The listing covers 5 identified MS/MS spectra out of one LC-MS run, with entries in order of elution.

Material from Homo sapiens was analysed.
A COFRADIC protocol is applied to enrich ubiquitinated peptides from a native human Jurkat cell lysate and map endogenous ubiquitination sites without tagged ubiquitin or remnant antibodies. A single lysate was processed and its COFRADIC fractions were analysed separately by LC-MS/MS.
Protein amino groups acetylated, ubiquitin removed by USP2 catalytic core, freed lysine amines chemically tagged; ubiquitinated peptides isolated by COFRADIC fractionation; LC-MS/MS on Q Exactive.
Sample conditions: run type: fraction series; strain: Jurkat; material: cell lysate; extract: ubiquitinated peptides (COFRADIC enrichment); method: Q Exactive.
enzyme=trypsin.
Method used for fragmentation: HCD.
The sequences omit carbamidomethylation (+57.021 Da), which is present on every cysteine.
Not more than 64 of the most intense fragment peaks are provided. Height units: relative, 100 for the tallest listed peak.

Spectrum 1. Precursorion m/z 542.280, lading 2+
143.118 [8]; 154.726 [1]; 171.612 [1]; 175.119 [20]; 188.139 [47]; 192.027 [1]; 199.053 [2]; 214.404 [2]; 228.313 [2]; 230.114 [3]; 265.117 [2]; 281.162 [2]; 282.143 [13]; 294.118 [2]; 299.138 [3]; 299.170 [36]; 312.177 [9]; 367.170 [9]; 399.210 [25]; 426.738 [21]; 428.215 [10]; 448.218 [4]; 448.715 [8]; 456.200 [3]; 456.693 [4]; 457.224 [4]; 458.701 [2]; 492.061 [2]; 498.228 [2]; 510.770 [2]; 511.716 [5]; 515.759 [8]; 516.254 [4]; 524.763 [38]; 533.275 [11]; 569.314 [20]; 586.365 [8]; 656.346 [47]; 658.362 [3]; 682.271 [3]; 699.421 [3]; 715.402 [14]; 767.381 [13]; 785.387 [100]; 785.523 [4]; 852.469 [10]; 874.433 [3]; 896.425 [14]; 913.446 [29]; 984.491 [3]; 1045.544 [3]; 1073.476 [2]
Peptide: [Acetyl]-KQESGISHR
Confidence in the match: 0.85
Not ruled out: K[Acetyl]QESGISHR (confidence 0.10)
Same sequence; the site is what is uncertain.
Precursor neutral mass: 1082.545 Da
Explained peaks (top candidate): y1+ +R 175.12; y2+ +H 312.18; y3+ +S 399.21; y5+ +GI 569.31; y6+ +S 656.35; y7+ +E 785.39; y8+ +Q 913.45; y8++ 457.22; b2+ +[Acetyl]-KQ 299.17; b3+ +E 428.22; y7-H2O+ 767.38; y8-NH3+ 896.43; y8-H2O++ 448.22; y8-NH3++ 448.72; b2-H2O+ 281.16; b2-NH3+ 282.14; a1+ 143.12; precursor-H2O++ 533.28

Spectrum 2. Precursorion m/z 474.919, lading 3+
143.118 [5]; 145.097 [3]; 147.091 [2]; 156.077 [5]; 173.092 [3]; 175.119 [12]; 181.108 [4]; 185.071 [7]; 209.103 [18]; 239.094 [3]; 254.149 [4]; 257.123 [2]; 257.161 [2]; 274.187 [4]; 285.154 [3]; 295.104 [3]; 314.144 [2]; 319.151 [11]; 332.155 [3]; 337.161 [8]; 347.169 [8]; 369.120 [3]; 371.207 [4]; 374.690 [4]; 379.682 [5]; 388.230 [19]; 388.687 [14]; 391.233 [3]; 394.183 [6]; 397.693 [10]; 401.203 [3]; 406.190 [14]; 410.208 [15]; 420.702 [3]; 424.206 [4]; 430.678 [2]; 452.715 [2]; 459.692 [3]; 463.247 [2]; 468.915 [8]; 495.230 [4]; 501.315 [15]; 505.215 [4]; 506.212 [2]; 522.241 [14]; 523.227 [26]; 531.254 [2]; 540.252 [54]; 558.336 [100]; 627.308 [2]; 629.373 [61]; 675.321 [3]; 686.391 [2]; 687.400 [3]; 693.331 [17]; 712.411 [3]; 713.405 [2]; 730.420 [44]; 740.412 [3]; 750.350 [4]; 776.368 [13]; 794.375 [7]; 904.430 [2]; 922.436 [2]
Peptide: HAQGEK[Acetyl]TAGINVR
Confidence in the match: 0.99
Precursor neutral mass: 1421.735 Da
Explained peaks: y1+ +R 175.12; y2+ +V 274.19; y3+ +N 388.23; y4+ +I 501.32; y5+ +G 558.34; y6+ +A 629.37; y7+ +T 730.42; b2+ +HA 209.10; b3+ +Q 337.16; b4+ +G 394.18; b5+ +E 523.23; b6+ +K[Acetyl] 693.33; b6++ 347.17; b7+ +T 794.38; b7++ 397.69; b9+ +AG 922.44; y2-NH3+ 257.16; y3-NH3+ 371.21; y7-H2O+ 712.41; b3-H2O+ 319.15; b5-H2O+ 505.22; b6-H2O+ 675.32; b7-H2O+ 776.37; b7-H2O++ 388.69; b8-H2O++ 424.21; b9-H2O+ 904.43; b9-H2O++ 452.72; a2+ 181.11; a5+ 495.23; precursor-H2O+++ 468.92; internal-TA-CO 145.10; internal-TA 173.09; internal-AQG 257.12; internal-GIN 285.15; internal-EK[Acetyl]T 401.20; imm(K(ac)) 143.12

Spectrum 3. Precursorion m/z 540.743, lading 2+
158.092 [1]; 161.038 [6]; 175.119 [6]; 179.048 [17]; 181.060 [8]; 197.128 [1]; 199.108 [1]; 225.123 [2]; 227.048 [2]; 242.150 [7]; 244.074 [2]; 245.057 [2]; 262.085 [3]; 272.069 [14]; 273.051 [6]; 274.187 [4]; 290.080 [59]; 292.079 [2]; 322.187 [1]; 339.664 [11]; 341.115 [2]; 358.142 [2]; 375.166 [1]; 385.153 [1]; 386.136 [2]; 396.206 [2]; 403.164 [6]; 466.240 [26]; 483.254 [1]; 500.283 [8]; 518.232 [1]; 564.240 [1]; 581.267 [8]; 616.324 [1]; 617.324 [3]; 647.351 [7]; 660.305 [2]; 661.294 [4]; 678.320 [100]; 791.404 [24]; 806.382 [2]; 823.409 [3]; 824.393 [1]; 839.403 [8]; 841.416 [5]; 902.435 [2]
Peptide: CQ[Deamidated]LPDGSFR
Confidence in the match: 0.99
Precursor neutral mass: 1079.471 Da
Explained peaks: y1+ +R 175.12; y2+ +F 322.19; y4+ +GS 466.24; y5+ +D 581.27; y6+ +P 678.32; y6++ 339.66; y7+ +L 791.40; y7++ 396.21; b2+ +CQ[Deamidated] 290.08; b3+ +L 403.16; y1-NH3+ 158.09; y5-NH3+ 564.24; y6-H2O+ 660.31; y6-NH3+ 661.29; y8-H2O+ 902.44; b2-H2O+ 272.07; b2-NH3+ 273.05; b3-H2O+ 385.15; b3-NH3+ 386.14; a2+ 262.09; a3+ 375.17

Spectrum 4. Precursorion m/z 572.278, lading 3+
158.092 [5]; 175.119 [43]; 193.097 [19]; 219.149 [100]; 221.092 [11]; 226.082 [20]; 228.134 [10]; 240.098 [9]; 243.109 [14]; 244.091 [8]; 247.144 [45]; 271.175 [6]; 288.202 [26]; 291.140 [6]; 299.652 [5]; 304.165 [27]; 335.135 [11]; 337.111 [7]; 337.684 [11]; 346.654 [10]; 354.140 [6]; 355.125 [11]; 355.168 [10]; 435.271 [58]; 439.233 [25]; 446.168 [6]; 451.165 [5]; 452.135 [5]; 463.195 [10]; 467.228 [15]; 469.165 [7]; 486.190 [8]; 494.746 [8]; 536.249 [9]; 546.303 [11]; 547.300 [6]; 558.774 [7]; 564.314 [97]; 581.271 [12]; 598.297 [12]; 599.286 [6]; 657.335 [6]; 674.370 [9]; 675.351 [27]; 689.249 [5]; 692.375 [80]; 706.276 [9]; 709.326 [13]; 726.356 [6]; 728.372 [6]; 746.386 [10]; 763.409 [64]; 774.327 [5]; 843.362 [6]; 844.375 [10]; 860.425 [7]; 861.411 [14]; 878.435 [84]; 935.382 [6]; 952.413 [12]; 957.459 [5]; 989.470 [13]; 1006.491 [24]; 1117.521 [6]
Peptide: FVGYNQQDAQEFLR
Confidence in the match: 0.99
Precursor neutral mass: 1713.812 Da
Explained peaks: y1+ +R 175.12; y2+ +L 288.20; y3+ +F 435.27; y4+ +E 564.31; y5+ +Q 692.38; y6+ +A 763.41; y7+ +D 878.44; y8+ +Q 1006.49; b2+ +FV 247.14; b3+ +G 304.17; b4+ +Y 467.23; b5+ +N 581.27; b6+ +Q 709.33; b8+ +QD 952.41; y1-NH3+ 158.09; y2-NH3+ 271.18; y4-H2O+ 546.30; y5-NH3+ 675.35; y5-H2O++ 337.68; y6-NH3+ 746.39; y7-H2O+ 860.43; y7-NH3+ 861.41; y8-NH3+ 989.47; y8-H2O++ 494.75; y9-NH3+ 1117.52; y9-H2O++ 558.77; b8-NH3+ 935.38; a2+ 219.15; a4+ 439.23; internal-GY-CO 193.10; internal-GY 221.09; internal-NQ 243.11; internal-QD 244.09; internal-GYN 335.14; internal-GYNQ 463.20; internal-NQQD 486.19

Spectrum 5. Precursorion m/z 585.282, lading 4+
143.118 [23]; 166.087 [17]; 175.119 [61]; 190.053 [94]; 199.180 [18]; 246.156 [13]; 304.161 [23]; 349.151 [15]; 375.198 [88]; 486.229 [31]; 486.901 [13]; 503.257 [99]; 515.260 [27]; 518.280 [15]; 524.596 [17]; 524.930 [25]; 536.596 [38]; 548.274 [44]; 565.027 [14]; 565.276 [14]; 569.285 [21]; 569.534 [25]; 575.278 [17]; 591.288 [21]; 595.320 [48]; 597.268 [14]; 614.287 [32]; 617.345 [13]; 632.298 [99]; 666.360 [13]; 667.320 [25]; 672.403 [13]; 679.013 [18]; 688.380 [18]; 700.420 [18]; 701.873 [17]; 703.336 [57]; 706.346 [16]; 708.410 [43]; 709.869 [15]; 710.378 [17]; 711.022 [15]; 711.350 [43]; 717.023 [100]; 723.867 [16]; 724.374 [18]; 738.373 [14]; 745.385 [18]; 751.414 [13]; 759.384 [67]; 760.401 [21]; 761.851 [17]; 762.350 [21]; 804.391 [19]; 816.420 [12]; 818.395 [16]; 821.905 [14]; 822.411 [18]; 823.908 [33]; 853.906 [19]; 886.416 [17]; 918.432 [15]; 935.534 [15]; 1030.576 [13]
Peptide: [Acetyl]-M[Oxidation]DDREDLVYQAKLAEQAER
Confidence in the match: 0.90
Precursor neutral mass: 2337.099 Da
Explained peaks: y1+ +R 175.12; y2+ +E 304.16; y3+ +A 375.20; y4+ +Q 503.26; y5+ +E 632.30; y6+ +A 703.34; y7+ +L 816.42; y18+++ 717.02; b1+ +[Acetyl]-M[Oxidation] 190.05; b12++ 761.85; b13++ +L 818.40; b14++ +A 853.91; b15++ +E 918.43; y4-NH3+ 486.23; y5-H2O+ 614.29; b12++ iso1 762.35